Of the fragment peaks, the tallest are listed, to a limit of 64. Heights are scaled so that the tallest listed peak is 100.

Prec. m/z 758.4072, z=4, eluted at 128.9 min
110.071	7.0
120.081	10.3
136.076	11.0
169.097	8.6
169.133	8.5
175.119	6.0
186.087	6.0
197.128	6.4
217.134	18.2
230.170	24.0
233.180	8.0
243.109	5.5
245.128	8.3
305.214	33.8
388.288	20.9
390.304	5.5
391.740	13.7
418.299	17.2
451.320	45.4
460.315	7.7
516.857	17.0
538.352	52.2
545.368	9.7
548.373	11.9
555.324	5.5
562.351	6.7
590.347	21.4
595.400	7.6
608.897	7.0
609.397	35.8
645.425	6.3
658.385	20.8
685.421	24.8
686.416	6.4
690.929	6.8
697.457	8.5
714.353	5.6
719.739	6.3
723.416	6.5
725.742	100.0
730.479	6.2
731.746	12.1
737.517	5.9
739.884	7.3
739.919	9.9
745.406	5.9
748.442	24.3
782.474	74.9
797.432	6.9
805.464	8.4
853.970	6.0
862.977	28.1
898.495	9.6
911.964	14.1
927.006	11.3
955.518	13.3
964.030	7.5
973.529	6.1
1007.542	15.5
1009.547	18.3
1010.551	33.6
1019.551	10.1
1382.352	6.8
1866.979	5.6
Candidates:
  [+304.2071]-K[+304.2071]LS[+79.9663]LGQYDNDAGGQLPFSK[+304.2071] - confident, 99%
Chemical formula: C114[13C]21H216N27[15N]6O42P | Monoisotopic mass: 3029.6045 Da | Precursor mass error: -1.6 ppm | Explained intensity: 55% | Backbone bonds with an ion: 9 of 18 | Protein match: Tensin-3 (TNS3, Q68CZ2) | Residues: 774-792 | Neutral mass: 3029.600 Da | Residues the ladder does not order: L2-Q6, N9-D10, A11-L15
Annotated peaks: y1+ 451.320; y2+ 538.352; y3+ 685.421; y4+ 782.474; y4++ 391.740; b1+ 737.517; b6++ 658.385; b7++ 739.919; b8++ 797.432; b10++ 911.964; b3-H3PO4++ 460.315; b4-H3PO4++ 516.857; b5-H3PO4++ 545.368; b6-H3PO4++ 609.397; b7-H3PO4++ 690.929; b8-H3PO4++ 748.442; b9-H3PO4++ 805.464; b10-H3PO4++ 862.977; b11-H3PO4++ 898.495; b12-H3PO4++ 927.006; b13-H3PO4++ 955.518; b14-H3PO4++ 1019.551; internal-GQ 186.087; internal-PF-CO 217.134; internal-GGQ 243.109; internal-PF 245.128; F immonium 120.081; Y immonium 136.076; intact tag 305.214

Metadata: The sample originates from Homo sapiens. Conditions of this sample: material: cortical organoids. The digest was prepared with trypsin. Run on Orbitrap Fusion Lumos, fragmented with HCD.